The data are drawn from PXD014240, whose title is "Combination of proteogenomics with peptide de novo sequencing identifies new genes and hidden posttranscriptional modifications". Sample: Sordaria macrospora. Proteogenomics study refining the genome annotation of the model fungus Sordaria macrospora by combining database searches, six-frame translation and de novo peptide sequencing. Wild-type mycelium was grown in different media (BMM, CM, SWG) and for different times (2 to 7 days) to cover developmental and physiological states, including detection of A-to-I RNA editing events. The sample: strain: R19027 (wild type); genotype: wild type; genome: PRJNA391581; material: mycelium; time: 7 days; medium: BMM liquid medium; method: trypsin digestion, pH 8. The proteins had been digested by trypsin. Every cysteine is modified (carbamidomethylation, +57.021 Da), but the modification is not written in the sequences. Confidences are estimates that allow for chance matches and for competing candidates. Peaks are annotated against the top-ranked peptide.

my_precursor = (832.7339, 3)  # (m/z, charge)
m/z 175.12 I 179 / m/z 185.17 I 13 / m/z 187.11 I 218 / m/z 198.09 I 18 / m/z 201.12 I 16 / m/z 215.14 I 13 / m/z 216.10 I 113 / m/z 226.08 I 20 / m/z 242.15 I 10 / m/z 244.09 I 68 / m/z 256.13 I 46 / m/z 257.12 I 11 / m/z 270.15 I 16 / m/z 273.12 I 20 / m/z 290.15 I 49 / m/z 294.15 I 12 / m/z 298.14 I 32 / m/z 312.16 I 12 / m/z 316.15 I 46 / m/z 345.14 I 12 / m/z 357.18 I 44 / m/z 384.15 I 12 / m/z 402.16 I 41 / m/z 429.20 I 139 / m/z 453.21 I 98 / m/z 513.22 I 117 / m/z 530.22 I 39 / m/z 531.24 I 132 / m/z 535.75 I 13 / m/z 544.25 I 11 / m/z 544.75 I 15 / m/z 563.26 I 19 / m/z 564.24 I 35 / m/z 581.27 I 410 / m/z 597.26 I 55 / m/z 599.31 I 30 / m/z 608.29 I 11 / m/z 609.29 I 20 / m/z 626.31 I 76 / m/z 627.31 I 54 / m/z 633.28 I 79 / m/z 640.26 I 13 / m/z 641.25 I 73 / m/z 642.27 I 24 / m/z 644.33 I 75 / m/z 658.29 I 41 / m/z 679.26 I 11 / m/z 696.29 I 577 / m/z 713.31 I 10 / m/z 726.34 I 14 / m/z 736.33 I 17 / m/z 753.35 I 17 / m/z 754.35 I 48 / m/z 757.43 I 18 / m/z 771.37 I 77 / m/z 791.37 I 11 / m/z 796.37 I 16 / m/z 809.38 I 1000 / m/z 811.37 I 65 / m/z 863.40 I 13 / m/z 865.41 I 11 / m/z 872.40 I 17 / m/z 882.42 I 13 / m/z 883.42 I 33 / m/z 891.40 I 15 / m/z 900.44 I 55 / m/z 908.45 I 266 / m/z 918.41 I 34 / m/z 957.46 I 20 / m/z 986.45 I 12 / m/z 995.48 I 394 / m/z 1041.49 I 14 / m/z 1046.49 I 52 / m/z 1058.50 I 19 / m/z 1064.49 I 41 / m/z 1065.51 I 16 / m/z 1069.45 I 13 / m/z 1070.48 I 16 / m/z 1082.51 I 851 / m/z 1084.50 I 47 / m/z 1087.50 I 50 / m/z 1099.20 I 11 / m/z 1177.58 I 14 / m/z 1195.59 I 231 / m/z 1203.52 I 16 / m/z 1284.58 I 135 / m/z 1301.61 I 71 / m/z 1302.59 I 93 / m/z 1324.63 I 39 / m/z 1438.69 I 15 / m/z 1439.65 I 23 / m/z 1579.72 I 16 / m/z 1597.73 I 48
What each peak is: 175.12: y1, 290.15: y2, 453.21: y3, 581.27: y4, 696.29: y5, 809.38: y6, 908.45: y7, 995.48: y8, 1082.51: y9, 1195.59: y10, 1324.63: y11, 1438.69: y12, 316.15: b3, 531.24: b5, 644.33: b6, 900.44: b8, 957.46: b9, 1058.50: b10, 1301.61: b12, 273.12: y2-NH3, 563.26: y4-H2O, 564.24: y4-NH3, 679.26: y5-NH3, 791.37: y6-H2O, 1064.49: y9-H2O, 1177.58: y10-H2O, 1579.72: y14-NH3, 918.41: y16-NH3^2+, 298.14: b3-H2O, 513.22: b5-H2O, 626.31: b6-H2O, 627.31: b6-NH3, 882.42: b8-H2O, 883.42: b8-NH3, 1041.49: b10-NH3, 1284.58: b12-NH3, 187.11: a2, 198.09: internal TN-H2O, 201.12: internal VT, 215.14: internal TL, 216.10: internal TN, 226.08: internal NE-H2O, 242.15: internal LQ, 244.09: internal NE, 257.12: internal QQ, 345.14: internal TNE, 357.18: internal NEL, 402.16: internal GTNE
Interpretation: DVTNTLQQGTNELSSVLDQYDR [0.99]
Elemental formula: C103H166N30O42
Calculated monoisotopic mass: 2495.1776 Da
Cleavages seen: 17 of 21
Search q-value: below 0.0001
Source protein: Opi1-domain-containing protein (SMACR_05057, A0A8S8ZTU7)